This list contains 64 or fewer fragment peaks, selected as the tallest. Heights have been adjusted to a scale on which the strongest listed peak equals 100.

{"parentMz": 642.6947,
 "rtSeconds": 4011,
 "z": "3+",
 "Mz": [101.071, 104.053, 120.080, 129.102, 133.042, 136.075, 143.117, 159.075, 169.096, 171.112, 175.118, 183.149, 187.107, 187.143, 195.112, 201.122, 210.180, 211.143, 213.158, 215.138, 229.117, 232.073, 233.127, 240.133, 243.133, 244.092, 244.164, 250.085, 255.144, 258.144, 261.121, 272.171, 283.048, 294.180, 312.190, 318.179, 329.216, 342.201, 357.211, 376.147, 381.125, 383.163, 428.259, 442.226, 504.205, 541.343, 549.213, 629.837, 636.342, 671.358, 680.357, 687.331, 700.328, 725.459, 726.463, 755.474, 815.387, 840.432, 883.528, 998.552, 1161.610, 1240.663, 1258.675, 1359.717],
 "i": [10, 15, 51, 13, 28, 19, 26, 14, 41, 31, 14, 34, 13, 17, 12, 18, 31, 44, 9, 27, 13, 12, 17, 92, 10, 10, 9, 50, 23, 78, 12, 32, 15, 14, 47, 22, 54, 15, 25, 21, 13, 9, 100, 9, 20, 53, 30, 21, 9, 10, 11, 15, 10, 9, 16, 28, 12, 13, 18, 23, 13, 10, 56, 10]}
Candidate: VSAVPLTPYDQLTIGVPR
Confidence: confident, 99%
Other contenders: nothing close
Theoretical neutral mass: 1925.0622 Da
Precursor mass error: +0.0 ppm
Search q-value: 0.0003
Order taken from the database: V1-S2, P5-L6, L12-T13, G15-V16
Fragment ions:
428.26	y4
240.13	b3-H2O
258.14	b3
1258.68	y11
329.22	a4
541.34	y5
312.19	int PLT
211.14	int PL
169.10	b2-H2O
183.15	int PL-CO
272.17	y2
171.11	int AV
755.47	y7
215.14	int LT
143.12	int AV-CO
357.21	b4
255.14	y2-NH3
998.55	y9
376.15	int PYD
629.84	y11++
504.21	int PYDQ
136.08	imm Y
883.53	y8
233.13	int PY-CO
187.14	int LT-CO
687.33	int PLTPYD
159.08	int SA
294.18	int PLT-H2O
175.12	y1
1161.61	y10
187.11	b2
261.12	int PY
680.36	y12++
101.07	imm Q
244.09	int DQ
1240.66	y11-H2O
1359.72	y12
671.36	y12-H2O++

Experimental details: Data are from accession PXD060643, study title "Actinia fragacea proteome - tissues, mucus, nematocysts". Sample species: Actinia fragacea. Experimental condition: extract: SDT buffer protein extract, trypsin digest. The digesting enzyme was trypsin. Data acquired on Q Exactive HF.